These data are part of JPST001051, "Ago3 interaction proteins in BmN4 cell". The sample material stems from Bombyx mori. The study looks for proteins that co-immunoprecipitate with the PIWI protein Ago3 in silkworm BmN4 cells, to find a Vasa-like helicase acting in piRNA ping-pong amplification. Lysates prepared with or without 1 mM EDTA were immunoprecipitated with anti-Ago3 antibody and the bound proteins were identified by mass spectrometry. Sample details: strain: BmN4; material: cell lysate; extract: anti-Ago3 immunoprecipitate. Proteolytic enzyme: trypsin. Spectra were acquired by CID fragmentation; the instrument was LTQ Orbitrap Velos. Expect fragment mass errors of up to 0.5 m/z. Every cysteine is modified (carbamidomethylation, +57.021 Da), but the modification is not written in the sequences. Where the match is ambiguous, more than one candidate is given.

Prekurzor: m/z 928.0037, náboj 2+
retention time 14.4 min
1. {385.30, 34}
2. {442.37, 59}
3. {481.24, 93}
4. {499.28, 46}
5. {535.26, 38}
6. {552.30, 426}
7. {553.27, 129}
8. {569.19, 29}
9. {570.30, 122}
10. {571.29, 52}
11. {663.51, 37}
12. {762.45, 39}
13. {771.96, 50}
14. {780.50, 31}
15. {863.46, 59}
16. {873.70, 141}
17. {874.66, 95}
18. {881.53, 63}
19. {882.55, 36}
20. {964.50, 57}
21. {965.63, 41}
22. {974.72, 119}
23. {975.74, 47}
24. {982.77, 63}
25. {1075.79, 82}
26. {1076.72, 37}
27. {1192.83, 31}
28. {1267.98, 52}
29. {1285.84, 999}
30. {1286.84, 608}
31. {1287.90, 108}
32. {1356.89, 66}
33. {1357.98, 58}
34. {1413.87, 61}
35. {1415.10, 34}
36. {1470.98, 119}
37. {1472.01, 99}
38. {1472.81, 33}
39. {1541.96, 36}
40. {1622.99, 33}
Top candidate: GGGAAAGGAPLTTPLSSAALSK 0.90
Modified residues: none
Calculated mass: 1853.9847 Da
Mass error: +4.4 ppm
Bond coverage: 9 of 21
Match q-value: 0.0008
Protein's organism: Bombyx mori
Observed mass: 1853.993 Da
Fragment ions:
| m/z | ion |
|---|---|
| 1285.84 | y13 |
| 1286.84 | y13 13C |
| 552.30 | b9-H2O |
| 873.70 | y9 |
| 553.27 | b9-H2O 13C |
| 570.30 | b9 |
| 974.72 | y10 |
| 1470.98 | y16 |
| 1472.01 | y16 13C |
| 874.66 | y9 13C |
| 481.24 | b8-H2O |
| 1075.79 | y11 |
| 1356.89 | y14 |
| 982.77 | b13 |
| 881.53 | b12 |
| 1413.87 | y15 |
| 442.37 | b7 |
| 863.46 | b12-H2O |
| 1357.98 | y14 13C |
| 964.50 | b13-H2O |
| 571.29 | b9 13C |
| 1267.98 | y13-H2O |
| 975.74 | y10 13C |
| 499.28 | b8 |
| 762.45 | b11-H2O |
| 1076.72 | y11 13C |
| 663.51 | y7 |
| 1541.96 | y17 |
| 882.55 | b12 13C |
| 385.30 | b6 |
| 780.50 | b11 |
| 1192.83 | b15 |